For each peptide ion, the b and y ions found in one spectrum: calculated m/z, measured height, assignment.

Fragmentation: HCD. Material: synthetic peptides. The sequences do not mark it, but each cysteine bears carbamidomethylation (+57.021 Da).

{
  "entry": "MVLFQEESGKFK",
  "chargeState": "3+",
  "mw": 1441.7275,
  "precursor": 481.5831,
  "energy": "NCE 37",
  "ms2": {"1099.542": [39, "y9"], "952.473": [40, "y8"], "824.415": [100, "y7"], "695.372": [61, "y6"], "566.330": [91, "y5"], "550.275": [16, "y9++"], "491.269": [5, "b4"], "479.298": [40, "y4"], "422.276": [18, "y3"], "344.200": [28, "b3"], "294.181": [59, "y2"], "283.668": [5, "y5++"], "231.116": [97, "b2"], "147.113": [32, "y1"]}
}

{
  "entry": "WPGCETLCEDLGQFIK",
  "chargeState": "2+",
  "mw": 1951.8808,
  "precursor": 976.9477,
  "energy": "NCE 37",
  "ms2": {"1766.809": [9, "y15"], "1669.756": [15, "y14"], "1612.734": [7, "y13"], "1452.704": [14, "y12"], "1361.550": [11, "b11"], "1323.661": [30, "y11"], "1248.466": [45, "b10"], "1222.614": [34, "y10"], "1133.439": [5, "b9"], "1109.530": [70, "y9"], "1004.396": [14, "b8"], "949.499": [28, "y8"], "844.366": [38, "b7"], "820.456": [37, "y7"], "731.282": [8, "b6"], "705.429": [80, "y6"], "592.345": [100, "y5"], "535.324": [21, "y4"], "501.191": [14, "b4"], "407.265": [73, "y3"], "341.161": [44, "b3"], "284.139": [22, "b2"], "260.197": [86, "y2"], "147.113": [100, "y1"]}
}

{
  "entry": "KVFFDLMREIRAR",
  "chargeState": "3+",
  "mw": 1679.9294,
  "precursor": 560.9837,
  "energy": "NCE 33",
  "ms2": {"776.924": [46, "y12++"], "727.390": [100, "y11++"], "718.398": [11, "b11++"], "653.856": [18, "y10++"], "637.334": [4, "b5"], "580.322": [5, "y9++"], "522.808": [24, "y8++"], "466.266": [1, "y7++"], "375.239": [2, "b3"], "258.174": [13, "y4++"], "246.156": [4, "y2"], "228.171": [7, "b2"], "175.119": [32, "y1"]}
}

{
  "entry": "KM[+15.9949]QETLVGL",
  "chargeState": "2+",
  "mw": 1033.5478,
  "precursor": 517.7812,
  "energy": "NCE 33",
  "ms2": {"903.460": [11, "b8"], "846.439": [29, "b7"], "747.371": [89, "b6"], "634.286": [33, "b5"], "533.239": [11, "b4"], "404.196": [3, "b3"], "374.189": [1, "b6++"], "317.647": [6, "b5++"], "288.192": [12, "y3"], "276.138": [4, "b2"], "189.123": [100, "y2"], "132.102": [53, "y1"]}
}